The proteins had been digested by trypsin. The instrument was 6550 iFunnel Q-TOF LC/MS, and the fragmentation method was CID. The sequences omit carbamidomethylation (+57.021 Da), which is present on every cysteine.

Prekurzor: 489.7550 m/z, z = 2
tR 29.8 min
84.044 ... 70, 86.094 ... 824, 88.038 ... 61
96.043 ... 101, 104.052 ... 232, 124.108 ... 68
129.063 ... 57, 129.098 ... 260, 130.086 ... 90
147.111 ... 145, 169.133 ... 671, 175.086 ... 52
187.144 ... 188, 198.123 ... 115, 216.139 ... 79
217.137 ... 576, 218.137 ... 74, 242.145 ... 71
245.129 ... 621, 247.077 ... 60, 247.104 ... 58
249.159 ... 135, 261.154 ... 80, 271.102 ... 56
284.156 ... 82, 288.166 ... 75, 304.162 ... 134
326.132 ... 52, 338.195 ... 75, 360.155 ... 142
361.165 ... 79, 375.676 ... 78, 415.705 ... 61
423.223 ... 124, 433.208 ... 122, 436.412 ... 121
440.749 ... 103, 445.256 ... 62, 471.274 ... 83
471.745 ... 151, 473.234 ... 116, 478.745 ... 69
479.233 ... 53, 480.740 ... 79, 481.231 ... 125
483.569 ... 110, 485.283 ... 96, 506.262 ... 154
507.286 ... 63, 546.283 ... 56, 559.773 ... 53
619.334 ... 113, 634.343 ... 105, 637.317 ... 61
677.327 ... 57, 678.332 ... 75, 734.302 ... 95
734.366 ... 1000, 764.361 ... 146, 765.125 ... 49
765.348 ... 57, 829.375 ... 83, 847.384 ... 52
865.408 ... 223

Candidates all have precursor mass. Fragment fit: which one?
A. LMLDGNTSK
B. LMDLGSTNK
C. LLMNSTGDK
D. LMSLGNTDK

Best fit: B
Count of matched b and y ions: 7 for A, 10 for B, 3 for C and 6 for D.

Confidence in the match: 0.90
Matched peaks:
m/z 147.111: y1
m/z 261.154: y2
m/z 506.262: y5
m/z 619.334: y6
m/z 734.366: y7
m/z 865.408: y8
m/z 433.208: y8++
m/z 245.129: b2
m/z 360.155: b3
m/z 473.234: b4
m/z 130.086: y1-NH3
m/z 847.384: y8-H2O
m/z 217.137: a2
m/z 480.740: prec-H2O++
m/z 481.231: prec-NH3++
m/z 86.094: Imm-L/I
m/z 88.038: Imm-D
m/z 104.052: Imm-M